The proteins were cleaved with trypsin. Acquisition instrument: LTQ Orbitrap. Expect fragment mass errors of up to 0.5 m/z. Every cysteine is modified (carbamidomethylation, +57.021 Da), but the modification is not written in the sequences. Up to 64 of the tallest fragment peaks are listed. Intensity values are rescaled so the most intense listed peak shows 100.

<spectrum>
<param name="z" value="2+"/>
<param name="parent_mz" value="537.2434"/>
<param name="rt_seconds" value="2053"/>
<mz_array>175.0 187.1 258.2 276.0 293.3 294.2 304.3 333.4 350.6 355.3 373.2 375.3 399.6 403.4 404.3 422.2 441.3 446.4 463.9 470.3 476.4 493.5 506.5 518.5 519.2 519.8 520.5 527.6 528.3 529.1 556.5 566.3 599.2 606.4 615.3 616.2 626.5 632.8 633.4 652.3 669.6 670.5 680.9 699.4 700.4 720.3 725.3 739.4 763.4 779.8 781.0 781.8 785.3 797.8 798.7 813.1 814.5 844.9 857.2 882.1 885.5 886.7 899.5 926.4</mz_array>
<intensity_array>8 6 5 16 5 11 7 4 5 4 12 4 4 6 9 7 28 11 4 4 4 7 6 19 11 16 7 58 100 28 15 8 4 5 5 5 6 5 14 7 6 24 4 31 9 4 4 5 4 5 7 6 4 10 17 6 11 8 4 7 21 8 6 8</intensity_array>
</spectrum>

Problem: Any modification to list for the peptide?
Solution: Yes (a heavy SILAC label on R8).

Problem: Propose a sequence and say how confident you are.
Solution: CDQNDFLR(+6)
Match probability: 99%

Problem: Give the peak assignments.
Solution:
258.2: b_2-H2O+
276.0: b_2+
294.2: y_2+
404.3: b_3+
441.3: y_3+
518.5: b_4+
528.3: parent-H2O++
556.5: y_4+
615.3: b_5-H2O+
633.4: b_5+
670.5: y_5+
763.4: b_6-NH3+
798.7: y_6+

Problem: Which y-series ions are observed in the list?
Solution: y2, y3, y4, y5 and y6.

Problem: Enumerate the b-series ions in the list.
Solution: b2, b3, b4 and b5.